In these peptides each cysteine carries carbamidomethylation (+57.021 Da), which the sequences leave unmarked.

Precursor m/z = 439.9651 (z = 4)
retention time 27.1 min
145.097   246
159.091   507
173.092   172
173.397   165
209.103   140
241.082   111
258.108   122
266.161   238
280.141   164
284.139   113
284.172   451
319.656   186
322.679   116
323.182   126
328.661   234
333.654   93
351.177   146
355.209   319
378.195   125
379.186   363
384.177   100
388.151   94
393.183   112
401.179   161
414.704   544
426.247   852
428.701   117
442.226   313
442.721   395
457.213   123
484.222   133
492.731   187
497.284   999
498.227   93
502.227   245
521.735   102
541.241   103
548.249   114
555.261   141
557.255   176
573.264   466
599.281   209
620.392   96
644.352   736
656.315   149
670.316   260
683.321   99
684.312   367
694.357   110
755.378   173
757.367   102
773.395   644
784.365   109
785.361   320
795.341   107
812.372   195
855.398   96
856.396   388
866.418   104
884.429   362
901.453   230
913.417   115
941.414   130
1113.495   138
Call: ATQ[Deamidated]RDPWQEFAAAHK
Confidence: high
Formula: C78H113N23O24; Bonds covered: 10 of 14; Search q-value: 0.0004; Protein's organism: Ferrimicrobium acidiphilum; Observed mass: 1755.831 Da; Residues the ladder does not order: A1-T2, Q3-D5, H14-K15
Interpreted peaks: y2 (284.172), y3 (355.209), y4 (426.247), y5 (497.284), y6 (644.352), y6^2+ (322.679), y7 (773.395), y8 (901.453), b2 (173.092), b5 (573.264), b6 (670.316), b7 (856.396), b7^2+ (428.701), b8^2+ (492.731), b9 (1113.495), b9^2+ (557.255), y2-H2O (266.161), y7-H2O (755.378), y7-H2O^2+ (378.195), y8-NH3 (884.429), y8-H2O^2+ (442.226), y8-NH3^2+ (442.721), y13-NH3^2+ (784.365), b8-NH3^2+ (484.222), b9-H2O^2+ (548.249), a2 (145.097), internal AH (209.103), internal QE (258.108), internal AAH (280.141), internal PW (284.139), internal AAAH (351.177), internal Q[Deamidated]RD (401.179), internal TQ[Deamidated]RD (502.227), internal PWQE (541.241), Imm-W (159.091)

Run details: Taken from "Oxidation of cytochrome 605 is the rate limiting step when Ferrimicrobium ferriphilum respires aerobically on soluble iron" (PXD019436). Biological source: Ferrimicrobium acidiphilum DSM 19497. The sample: run type: fraction series; strain: DSM 19497; material: cells; fraction: basic reverse phase fraction 08. The digestion used trypsin. Acquisition details: instrument Orbitrap Fusion, fragmentation HCD.